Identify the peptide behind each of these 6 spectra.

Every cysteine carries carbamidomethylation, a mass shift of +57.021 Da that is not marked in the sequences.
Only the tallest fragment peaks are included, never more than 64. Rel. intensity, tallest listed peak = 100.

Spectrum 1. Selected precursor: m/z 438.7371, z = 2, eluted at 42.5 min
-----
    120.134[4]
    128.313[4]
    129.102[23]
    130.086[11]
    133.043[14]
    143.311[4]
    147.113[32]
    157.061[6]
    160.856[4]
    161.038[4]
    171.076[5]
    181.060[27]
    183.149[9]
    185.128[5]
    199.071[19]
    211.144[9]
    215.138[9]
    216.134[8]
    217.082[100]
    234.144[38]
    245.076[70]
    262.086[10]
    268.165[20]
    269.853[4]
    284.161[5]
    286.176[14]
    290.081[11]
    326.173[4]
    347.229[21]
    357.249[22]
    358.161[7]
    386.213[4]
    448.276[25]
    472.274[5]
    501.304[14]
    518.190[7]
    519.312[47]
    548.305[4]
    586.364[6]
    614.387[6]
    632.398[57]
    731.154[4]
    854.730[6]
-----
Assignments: 129.102 is y1-18, 130.086 is y1-17, 147.113 is y1, 185.128 is internal LA, 215.138 is internal TL, 216.134 is y2-18, 217.082 is a2, 234.144 is y2, 245.076 is b2, 268.165 is internal LAT-18, 286.176 is internal LAT, 347.229 is y3, 358.161 is b3, 448.276 is y4, 501.304 is y5-18, 519.312 is y5, 614.387 is y6-18, 632.398 is y6
Likeliest peptide: DELATLSK (prob. 99%)

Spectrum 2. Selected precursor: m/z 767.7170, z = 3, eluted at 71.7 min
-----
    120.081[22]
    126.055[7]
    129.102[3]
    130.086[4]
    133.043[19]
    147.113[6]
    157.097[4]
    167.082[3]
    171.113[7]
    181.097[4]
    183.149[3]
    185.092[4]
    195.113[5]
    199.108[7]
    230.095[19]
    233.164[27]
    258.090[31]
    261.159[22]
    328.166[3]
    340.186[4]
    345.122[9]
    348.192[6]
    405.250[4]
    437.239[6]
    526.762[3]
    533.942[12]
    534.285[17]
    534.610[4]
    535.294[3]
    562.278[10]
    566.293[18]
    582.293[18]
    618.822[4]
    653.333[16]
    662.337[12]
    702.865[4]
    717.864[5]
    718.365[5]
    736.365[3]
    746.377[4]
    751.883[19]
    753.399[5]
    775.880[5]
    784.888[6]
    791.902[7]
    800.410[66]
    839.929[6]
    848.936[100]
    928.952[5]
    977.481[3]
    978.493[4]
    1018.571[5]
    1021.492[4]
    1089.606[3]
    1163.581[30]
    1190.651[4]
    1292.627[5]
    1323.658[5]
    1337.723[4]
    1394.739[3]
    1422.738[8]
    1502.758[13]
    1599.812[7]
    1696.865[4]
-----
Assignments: 120.081 is imm F, 129.102 is y1-18, 130.086 is y1-17, 133.043 is imm C(cam), 147.113 is y1, 157.097 is internal SP-28, 167.082 is internal SP-18, 171.113 is internal AV, 185.092 is internal SP, 195.113 is internal PP, 230.095 is internal PC-28, 233.164 is a2, 258.090 is internal PC, 261.159 is b2, 340.186 is internal PIE, 345.122 is internal SPC, 348.192 is b3, 405.250 is internal PPPI, 437.239 is internal PPIE, 582.293 is y11(2+), 662.337 is internal PCPPPI, 751.883 is y14(2+), 791.902 is y15-17(2+), 800.410 is y15(2+), 839.929 is y16-18(2+), 848.936 is y16(2+), 928.952 is y17(2+), 977.481 is y18(2+), 1163.581 is y11, 1292.627 is b12, 1502.758 is y14, 1599.812 is y15, 1696.865 is y16
Likeliest peptide: FLSPCPPPIEPGSNYGRDAVK (prob. 90%)

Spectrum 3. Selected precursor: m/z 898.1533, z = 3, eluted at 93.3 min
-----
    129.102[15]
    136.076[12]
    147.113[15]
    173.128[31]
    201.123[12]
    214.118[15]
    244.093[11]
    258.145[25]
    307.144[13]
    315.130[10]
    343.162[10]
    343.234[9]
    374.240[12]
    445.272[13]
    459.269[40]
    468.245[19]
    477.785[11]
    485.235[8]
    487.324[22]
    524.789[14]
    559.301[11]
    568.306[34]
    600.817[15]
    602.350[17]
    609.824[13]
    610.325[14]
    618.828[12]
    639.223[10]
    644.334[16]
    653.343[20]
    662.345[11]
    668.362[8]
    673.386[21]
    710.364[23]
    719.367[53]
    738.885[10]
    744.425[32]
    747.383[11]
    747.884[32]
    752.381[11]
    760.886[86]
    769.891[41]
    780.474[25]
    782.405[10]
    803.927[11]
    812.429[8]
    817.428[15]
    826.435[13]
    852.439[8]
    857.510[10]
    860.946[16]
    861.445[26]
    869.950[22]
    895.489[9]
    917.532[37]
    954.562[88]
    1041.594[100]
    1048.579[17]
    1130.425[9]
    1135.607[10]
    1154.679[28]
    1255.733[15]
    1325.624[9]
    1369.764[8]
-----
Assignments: 129.102 is y1-18, 147.113 is y1, 173.128 is a2, 201.123 is b2, 258.145 is b3, 343.162 is internal DLN, 374.240 is y3, 459.269 is b9(2+), 468.245 is internal PLAAD, 477.785 is y9(2+), 487.324 is y4, 524.789 is b10(2+), 559.301 is b11-18(2+), 568.306 is b11(2+), 602.350 is y5, 609.824 is b12-18(2+), 610.325 is b12-18(2+) iso1, 618.828 is b12(2+), 653.343 is b13-18(2+), 662.345 is b13(2+), 673.386 is y6, 710.364 is b14-18(2+), 719.367 is b14(2+), 744.425 is y7, 760.886 is b15-18(2+), 769.891 is b15(2+), 780.474 is b8, 817.428 is b16-18(2+), 826.435 is b16(2+), 857.510 is y8, 860.946 is b17-18(2+), 861.445 is b17-18(2+) iso1, 869.950 is b17(2+), 917.532 is b9, 954.562 is y9, 1041.594 is y10, 1048.579 is b10, 1135.607 is b11, 1154.679 is y11, 1255.733 is y12, 1369.764 is y13
Likeliest peptide: SLGLPRGVHMSTSNTISPLAADLNLK (prob. 99%)

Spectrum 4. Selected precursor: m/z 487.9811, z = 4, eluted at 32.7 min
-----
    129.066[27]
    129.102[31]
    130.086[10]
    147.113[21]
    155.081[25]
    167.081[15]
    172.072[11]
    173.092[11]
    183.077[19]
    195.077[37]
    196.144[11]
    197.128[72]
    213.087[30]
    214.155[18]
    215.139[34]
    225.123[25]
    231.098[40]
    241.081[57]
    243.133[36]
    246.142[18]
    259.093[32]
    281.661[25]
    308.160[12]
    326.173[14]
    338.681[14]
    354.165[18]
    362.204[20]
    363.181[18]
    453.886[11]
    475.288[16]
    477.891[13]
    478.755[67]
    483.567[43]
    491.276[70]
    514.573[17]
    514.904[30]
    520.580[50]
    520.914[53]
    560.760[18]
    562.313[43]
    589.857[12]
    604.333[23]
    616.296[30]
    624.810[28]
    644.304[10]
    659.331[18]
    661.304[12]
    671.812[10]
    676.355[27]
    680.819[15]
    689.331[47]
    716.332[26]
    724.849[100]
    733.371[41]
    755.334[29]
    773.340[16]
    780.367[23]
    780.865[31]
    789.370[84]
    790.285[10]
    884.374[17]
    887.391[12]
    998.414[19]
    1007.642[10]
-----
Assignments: 129.066 is internal AG, 129.102 is y1-18, 130.086 is y1-17, 147.113 is y1, 215.139 is internal EI-28, 225.123 is internal EI-18, 231.098 is a2, 241.081 is b2-18, 243.133 is internal EI, 246.142 is y4(2+), 259.093 is b2, 281.661 is y5(2+), 338.681 is y6(2+), 354.165 is b3-18, 483.567 is y13(3+), 491.276 is y4, 562.313 is y5, 616.296 is y11-17(2+), 624.810 is y11(2+), 659.331 is y6-17, 676.355 is y6, 680.819 is y12-17(2+), 689.331 is y12(2+), 716.332 is y13-17(2+), 724.849 is y13(2+), 780.367 is y14-18(2+), 780.865 is y14-18(2+) iso1, 789.370 is y14(2+)
Likeliest peptide: EEIEAETRGEENAGMRK (prob. 99%)

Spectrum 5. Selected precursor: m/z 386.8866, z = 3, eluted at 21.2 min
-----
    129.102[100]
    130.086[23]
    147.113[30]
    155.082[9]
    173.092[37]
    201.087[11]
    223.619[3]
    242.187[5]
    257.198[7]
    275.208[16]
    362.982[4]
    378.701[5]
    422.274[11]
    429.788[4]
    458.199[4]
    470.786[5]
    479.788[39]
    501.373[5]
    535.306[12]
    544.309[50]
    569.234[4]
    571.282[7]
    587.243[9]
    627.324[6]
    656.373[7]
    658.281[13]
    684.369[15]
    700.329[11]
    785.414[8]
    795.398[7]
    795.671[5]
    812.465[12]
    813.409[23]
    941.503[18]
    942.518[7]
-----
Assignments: 129.102 is y1-18, 130.086 is y1-17, 147.113 is y1, 173.092 is a2, 201.087 is b2, 242.187 is internal LK, 257.198 is y2-18, 275.208 is y2, 422.274 is y7(2+), 458.199 is internal EDRG, 470.786 is y8-18(2+), 479.788 is y8(2+), 501.373 is y4, 535.306 is y9-18(2+), 544.309 is y9(2+), 658.281 is b6
Likeliest peptide: AEDRGELLKK (prob. 99%)

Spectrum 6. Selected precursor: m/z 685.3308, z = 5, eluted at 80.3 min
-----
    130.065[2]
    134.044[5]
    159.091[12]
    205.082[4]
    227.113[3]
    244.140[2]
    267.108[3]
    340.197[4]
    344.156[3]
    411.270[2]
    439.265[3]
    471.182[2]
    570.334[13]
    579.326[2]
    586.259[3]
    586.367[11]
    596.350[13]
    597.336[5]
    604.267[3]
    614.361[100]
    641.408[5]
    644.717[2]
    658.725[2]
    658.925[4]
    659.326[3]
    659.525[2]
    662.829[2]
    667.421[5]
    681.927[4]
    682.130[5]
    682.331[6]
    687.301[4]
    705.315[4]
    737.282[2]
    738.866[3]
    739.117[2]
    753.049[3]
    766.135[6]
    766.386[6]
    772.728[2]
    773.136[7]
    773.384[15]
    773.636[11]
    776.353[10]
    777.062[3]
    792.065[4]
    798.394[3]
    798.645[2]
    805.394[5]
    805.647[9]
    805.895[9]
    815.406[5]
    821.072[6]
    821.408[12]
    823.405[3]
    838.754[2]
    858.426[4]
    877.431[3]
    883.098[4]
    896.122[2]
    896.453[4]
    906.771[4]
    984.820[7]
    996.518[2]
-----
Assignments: 134.044 is y1, 159.091 is imm W, 205.082 is y2, 344.156 is b7-18(2+), 471.182 is y4, 586.259 is b6-18, 604.267 is b6, 659.525 is y30(5+), 681.927 is p-17(5+), 682.130 is p-17(5+) iso1, 682.331 is p-17(5+) iso2, 687.301 is b7-18, 705.315 is b7, 737.282 is y6, 776.353 is b8, 792.065 is b22(3+), 821.072 is y22(3+), 821.408 is y22(3+) iso1, 858.426 is b24(3+), 883.098 is y23(3+), 896.122 is b25(3+), 896.453 is b25(3+) iso1, 906.771 is y24(3+), 984.820 is b27(3+)
Likeliest peptide: ERSSGSTAWSDAELESRRAALLAQLHEHEAD (prob. 90%)

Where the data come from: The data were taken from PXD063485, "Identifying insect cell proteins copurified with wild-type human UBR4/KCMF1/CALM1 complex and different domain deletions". The sample analysed here came from Trichoplusia ni. Complexes overexpressed in High Five cells, purified by HisTrap and size-exclusion chromatography; in-solution urea denaturation, DTT/IAA, digestion with trypsin, LysC or AspN (semi-specific N-terminal search); Orbitrap Exploris 480. The sample: strain: High Five cells; material: purified recombinant human UBR4/KCMF1/CALM1 complex with copurified insect proteins; extract: HisTrap affinity and size-exclusion purification. The proteins underwent trypsin digestion. Instrument and fragmentation method: Orbitrap Exploris 480, HCD.